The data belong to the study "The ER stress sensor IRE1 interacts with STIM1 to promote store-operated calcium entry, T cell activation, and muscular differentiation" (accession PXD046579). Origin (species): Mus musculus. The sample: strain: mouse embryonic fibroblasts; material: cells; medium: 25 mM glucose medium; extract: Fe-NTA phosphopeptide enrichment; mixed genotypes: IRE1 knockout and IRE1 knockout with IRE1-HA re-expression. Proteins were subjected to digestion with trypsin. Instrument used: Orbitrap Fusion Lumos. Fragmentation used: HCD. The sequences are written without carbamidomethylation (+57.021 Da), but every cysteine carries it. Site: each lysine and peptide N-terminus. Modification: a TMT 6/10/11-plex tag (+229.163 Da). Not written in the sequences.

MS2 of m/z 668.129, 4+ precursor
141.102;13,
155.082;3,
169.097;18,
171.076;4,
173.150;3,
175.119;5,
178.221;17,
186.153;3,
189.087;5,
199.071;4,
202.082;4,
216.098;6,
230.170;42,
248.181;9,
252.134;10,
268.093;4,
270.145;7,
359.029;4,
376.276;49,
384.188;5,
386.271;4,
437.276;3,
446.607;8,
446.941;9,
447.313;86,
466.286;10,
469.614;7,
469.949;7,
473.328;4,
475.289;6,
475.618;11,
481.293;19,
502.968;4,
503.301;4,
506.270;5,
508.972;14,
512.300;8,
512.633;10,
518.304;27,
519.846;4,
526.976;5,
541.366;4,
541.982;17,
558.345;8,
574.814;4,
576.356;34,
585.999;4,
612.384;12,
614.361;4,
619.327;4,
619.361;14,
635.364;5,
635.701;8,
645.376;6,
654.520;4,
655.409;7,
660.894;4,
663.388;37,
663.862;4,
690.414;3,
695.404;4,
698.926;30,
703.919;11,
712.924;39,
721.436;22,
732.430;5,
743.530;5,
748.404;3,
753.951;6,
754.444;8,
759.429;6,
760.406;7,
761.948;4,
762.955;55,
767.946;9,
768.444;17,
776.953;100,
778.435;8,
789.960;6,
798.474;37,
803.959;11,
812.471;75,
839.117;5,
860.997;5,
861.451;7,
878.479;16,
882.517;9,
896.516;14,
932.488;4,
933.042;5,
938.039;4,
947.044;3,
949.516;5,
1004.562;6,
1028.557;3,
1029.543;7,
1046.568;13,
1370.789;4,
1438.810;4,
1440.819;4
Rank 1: RKPPTANNSQAPATNSEAK (prob. 99%)
Mods: only the fixed ones; Formula: C105[13C]12H196N31[15N]3O36; Calculated monoisotopic mass: 2668.4865 Da; Cleavages seen: 15 of 18; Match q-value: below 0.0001; Species: Mus musculus; Measured neutral mass: 2668.487 Da; Residues the ladder does not order: P3-T5, A6-N7
Matched peaks:
141.102,internal-AP-CO
169.097,internal-AP
202.082,internal-NS
216.098,internal-SQ
230.170,intact tag
252.134,internal-PTA-H2O
270.145,internal-PTA
376.276,y1+
384.188,internal-PTAN
386.271,b1+
446.607,b8+++
446.941,b8+++ M+1
447.313,y2+
475.618,b9+++
518.304,b10+++
519.846,b5++
541.982,b11+++
558.345,y3-H2O+
576.356,y3+
612.384,b7++
645.376,y4-H2O+
660.894,b8-NH3++
663.388,y4+
703.919,b9-H2O++
712.924,b9++
743.530,b2+
760.406,y5-NH3+
767.946,b10-H2O++
768.444,b10-NH3++
776.953,b10++
803.959,b11-NH3++
812.471,b11++
860.997,b12++
861.451,y6-NH3+
878.479,y6+
896.516,b13++
932.488,y7-NH3+
938.039,b14-H2O++
947.044,b14++
949.516,y7+
1028.557,y8-H2O+
1029.543,y8-NH3+
1046.568,y8+